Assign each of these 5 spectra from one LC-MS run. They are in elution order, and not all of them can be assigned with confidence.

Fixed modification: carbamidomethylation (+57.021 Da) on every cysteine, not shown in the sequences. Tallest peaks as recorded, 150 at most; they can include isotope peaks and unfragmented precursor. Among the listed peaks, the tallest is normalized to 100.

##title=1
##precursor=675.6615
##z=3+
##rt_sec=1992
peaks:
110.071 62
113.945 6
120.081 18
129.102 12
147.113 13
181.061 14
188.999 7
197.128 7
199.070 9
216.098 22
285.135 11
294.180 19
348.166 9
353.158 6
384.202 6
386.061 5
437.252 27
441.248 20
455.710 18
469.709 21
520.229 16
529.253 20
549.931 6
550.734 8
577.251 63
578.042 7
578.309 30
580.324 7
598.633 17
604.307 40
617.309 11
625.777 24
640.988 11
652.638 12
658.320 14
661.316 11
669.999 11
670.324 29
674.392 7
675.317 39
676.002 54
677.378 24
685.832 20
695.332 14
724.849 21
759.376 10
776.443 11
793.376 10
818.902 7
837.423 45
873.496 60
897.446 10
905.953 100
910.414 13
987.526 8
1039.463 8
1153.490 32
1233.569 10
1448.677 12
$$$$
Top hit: KPGTGQLESSESTDLMSEK isolated at M+1
Assignment confidence: less likely, 35%
Precursor neutral mass: 2023.963 Da (M+1 peak)
Peaks accounted for:
y1-H2O	129.102
y1	147.113
y6-NH3^2	353.158
b5	441.248
y8^2	455.710
y9^2	520.229
precursor^3	675.317
y8	910.414
y9	1039.463

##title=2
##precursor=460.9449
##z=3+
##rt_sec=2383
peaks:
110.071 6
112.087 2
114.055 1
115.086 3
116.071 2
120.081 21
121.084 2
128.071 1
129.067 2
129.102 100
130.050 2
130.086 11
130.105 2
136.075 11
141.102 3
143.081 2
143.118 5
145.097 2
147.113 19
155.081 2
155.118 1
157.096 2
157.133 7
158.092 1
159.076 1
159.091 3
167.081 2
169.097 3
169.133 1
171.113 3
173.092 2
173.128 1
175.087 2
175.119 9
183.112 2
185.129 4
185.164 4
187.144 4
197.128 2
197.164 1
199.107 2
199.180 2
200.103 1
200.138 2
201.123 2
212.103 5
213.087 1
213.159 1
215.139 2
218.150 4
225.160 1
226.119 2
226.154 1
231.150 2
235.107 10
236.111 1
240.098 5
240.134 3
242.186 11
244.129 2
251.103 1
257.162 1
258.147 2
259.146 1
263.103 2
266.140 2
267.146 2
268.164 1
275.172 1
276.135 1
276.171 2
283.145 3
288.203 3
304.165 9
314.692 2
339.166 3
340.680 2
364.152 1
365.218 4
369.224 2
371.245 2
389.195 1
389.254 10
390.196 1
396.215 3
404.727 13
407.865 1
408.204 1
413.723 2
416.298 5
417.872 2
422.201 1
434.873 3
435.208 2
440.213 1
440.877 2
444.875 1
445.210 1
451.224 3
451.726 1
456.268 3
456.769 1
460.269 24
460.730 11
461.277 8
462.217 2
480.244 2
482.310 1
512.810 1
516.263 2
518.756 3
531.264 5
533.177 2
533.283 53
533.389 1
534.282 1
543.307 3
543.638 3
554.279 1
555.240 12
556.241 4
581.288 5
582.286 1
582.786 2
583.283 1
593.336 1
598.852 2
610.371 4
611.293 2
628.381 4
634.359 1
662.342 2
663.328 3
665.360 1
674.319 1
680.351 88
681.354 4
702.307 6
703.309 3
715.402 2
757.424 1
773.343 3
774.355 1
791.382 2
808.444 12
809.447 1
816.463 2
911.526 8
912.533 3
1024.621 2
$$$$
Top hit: IAATILT(-18.01)SPDLRK
Assignment confidence: less likely, 35%
Precursor neutral mass: 1379.813 Da
Peaks accounted for:
R-NH3 immonium	112.087
y1-H2O	129.102
y1-NH3	130.086
y1-H2O isotope	130.105
y1	147.113
a2	157.133
b2	185.129
y3-NH3^2	200.138
y4-H2O^2	257.162
y5^2	314.692
y3	416.298
y8^2	456.268
y8^2 isotope	456.769
y9^2	512.810
y11^2	598.852
y5-H2O	610.371
y5	628.381
y12^2	634.359
y6	715.402
y8	911.526
y8 isotope	912.533
y9	1024.621

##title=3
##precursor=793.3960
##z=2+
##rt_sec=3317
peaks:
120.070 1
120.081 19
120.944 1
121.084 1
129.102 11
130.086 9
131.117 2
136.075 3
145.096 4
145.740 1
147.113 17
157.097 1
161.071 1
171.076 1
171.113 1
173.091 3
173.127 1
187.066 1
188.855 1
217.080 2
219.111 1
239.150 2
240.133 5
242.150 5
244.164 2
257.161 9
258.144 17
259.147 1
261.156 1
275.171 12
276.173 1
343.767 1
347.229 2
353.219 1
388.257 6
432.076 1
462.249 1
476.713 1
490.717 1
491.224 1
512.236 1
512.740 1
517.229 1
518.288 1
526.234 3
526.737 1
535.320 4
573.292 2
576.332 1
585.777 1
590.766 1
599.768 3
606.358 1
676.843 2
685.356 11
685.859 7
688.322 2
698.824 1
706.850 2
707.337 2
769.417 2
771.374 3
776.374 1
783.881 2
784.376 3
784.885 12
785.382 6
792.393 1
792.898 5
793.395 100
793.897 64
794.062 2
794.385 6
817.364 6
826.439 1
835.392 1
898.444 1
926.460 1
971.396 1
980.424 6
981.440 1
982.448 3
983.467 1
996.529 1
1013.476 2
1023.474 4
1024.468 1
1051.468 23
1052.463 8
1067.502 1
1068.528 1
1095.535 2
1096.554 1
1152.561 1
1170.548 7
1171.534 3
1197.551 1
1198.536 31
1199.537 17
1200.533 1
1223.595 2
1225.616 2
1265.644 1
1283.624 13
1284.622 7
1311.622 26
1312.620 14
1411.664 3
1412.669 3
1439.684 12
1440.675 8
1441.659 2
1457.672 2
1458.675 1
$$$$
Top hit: TDSIRDEYAFLQK
Assignment confidence: almost certain, 99%
Bond coverage: 9 of 12
Precursor neutral mass: 1584.777 Da
Peaks accounted for:
F immonium	120.081
F immonium isotope	121.084
y1-H2O	129.102
y1-NH3	130.086
Y immonium	136.075
y1	147.113
b2	217.080
internal AF	219.111
internal LQ	242.150
y2-H2O	257.161
y2-NH3	258.144
y2-NH3 isotope	259.147
internal FL	261.156
y2	275.171
y2 isotope	276.173
y3	388.257
b8^2	490.717
b9-H2O^2	517.229
y4-NH3	518.288
b9^2	526.234
b9^2 isotope	526.737
y4	535.320
b5	573.292
b10-H2O^2	590.766
b10^2	599.768
y5	606.358
y11-NH3^2	676.843
y11^2	685.356
y11^2 isotope	685.859
b6	688.322
y6	769.417
precursor-H2O^2	784.376
precursor-NH3^2	784.885
precursor-NH3^2 isotope	785.382
precursor^2	793.395
precursor^2 isotope	793.897
b7	817.364
y7	898.444
b8	980.424
y8	1013.476
a9	1023.474
a9 isotope	1024.468
b9	1051.468
b9 isotope	1052.463
y9-NH3	1152.561
b10	1198.536
b10 isotope	1199.537
b10 2nd isotope	1200.533
y10-NH3	1265.644
a11	1283.624
a11 isotope	1284.622
b11	1311.622
b11 isotope	1312.620
b12	1439.684
b12 isotope	1440.675

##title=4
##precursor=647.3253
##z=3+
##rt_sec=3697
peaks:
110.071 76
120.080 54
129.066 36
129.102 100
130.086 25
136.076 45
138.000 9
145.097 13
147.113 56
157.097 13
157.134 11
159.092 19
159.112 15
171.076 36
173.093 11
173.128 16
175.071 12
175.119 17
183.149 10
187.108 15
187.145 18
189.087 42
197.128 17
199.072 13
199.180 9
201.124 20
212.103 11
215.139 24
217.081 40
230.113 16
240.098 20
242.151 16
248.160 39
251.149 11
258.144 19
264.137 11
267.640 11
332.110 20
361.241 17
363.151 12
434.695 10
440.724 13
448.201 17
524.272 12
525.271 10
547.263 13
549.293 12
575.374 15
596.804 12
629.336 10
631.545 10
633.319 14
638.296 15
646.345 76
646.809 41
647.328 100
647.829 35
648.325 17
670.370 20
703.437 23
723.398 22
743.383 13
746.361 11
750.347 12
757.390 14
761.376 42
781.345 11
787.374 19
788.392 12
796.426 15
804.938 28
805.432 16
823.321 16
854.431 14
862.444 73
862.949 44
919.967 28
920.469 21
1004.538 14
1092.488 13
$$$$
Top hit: TDDYGRDLS(+27.99)SVQTLLTK
Assignment confidence: about even, 50%
Other possibilities: TDDYGRDLSS(+27.99)VQTLLTK - about even, 40%
These differ only in where the modification sits.
Precursor neutral mass: 1938.954 Da
Peaks accounted for under the best match:
y1-H2O	129.102
y1-NH3	130.086
Y immonium	136.076
y1	147.113
a2	189.087
b2-H2O	199.072
b2	217.081
y2	248.160
b3	332.110
y3	361.241
y5	575.374
precursor^3	647.328
y6	703.437
y13^2	723.398
b14-H2O^2	781.345
y14-NH3^2	796.426
y14^2	804.938
b7	823.321
y15^2	862.444
y15^2 isotope	862.949
y16^2	919.967
y16^2 isotope	920.469

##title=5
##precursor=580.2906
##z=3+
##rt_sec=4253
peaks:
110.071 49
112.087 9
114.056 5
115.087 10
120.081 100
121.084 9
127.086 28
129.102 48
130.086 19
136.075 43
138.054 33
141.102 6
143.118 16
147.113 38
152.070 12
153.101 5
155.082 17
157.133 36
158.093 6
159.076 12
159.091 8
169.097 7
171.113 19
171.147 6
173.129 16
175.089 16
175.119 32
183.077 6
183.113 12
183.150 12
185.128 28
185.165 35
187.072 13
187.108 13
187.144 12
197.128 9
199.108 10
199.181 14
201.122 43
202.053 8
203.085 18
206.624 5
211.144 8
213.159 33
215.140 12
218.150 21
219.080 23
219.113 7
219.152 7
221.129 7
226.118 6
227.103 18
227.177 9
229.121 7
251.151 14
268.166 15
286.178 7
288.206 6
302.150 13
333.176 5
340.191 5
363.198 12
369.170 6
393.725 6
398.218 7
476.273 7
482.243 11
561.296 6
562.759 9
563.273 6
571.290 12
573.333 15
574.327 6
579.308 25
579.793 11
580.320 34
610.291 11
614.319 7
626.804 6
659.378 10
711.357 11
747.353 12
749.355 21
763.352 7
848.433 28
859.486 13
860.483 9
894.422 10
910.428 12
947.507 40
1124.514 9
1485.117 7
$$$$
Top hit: AM(+15.99)VALIDVFH(+15.99)QYSGR
Assignment confidence: about even, 55%
Precursor neutral mass: 1737.850 Da
Peaks accounted for:
H immonium	110.071
R-NH3 immonium	112.087
F immonium	120.081
F immonium isotope	121.084
Y immonium	136.075
b2-CH4SO	155.082
y1-NH3	158.093
y1	175.119
b2	219.080
y3-NH3	302.150
y4	482.243
y9^2	562.759
y5	610.291
y12^2	711.357
y6	763.352
y7	910.428
y9	1124.514

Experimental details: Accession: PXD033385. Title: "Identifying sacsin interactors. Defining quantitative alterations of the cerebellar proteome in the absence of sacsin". Organisms in this study: Homo sapiens and Mus musculus. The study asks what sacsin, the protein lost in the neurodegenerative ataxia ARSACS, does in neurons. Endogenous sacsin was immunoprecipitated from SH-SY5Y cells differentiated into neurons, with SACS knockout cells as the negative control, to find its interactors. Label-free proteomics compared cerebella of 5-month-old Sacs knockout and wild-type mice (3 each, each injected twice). Sample details: strain: C57BL/6; material: cerebellum; genotype: Sacs knockout; extract: whole tissue lysate (8 M urea); method: Orbitrap Exploris 480. The sample was digested using trypsin. Which fragmentation method? HCD.